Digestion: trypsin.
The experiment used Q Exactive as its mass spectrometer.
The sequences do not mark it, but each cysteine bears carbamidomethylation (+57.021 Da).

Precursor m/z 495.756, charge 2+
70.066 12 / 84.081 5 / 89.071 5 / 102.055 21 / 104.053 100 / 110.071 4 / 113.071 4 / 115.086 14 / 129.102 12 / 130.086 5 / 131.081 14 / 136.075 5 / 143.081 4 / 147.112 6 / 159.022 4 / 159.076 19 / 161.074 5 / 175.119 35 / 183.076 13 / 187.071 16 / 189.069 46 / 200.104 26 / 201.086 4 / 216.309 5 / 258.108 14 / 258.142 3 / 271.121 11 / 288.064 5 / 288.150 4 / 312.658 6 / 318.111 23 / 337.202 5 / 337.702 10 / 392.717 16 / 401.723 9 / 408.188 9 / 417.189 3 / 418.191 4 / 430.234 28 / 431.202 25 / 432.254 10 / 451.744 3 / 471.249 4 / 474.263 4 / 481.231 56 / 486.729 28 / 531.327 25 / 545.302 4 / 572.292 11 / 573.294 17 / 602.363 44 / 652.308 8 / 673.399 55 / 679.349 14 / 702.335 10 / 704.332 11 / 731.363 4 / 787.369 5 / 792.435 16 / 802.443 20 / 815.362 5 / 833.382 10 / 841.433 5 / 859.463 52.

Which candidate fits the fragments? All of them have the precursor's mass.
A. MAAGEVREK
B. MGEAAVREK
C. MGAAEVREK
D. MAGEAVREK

Candidate B. Compare the matched b and y ions: 5 for A, 12 for B, 8 for C and 6 for D.

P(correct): 0.99
Fragment matches:
147.112 → y1
432.254 → y3
531.327 → y4
602.363 → y5
673.399 → y6
337.202 → y6^2
802.443 → y7
401.723 → y7^2
859.463 → y8
430.234 → y8^2
189.069 → b2
318.111 → b3
129.102 → y1-H2O
130.086 → y1-NH3
258.142 → y2-H2O
392.717 → y7-H2O^2
161.074 → a2
115.086 → internal AA-CO
143.081 → internal AA
159.076 → internal GE-CO
183.076 → internal EA-H2O
187.071 → internal GE
201.086 → internal EA
258.108 → internal GEA
84.081 → imm. K-NH3
102.055 → imm. E
104.053 → imm. M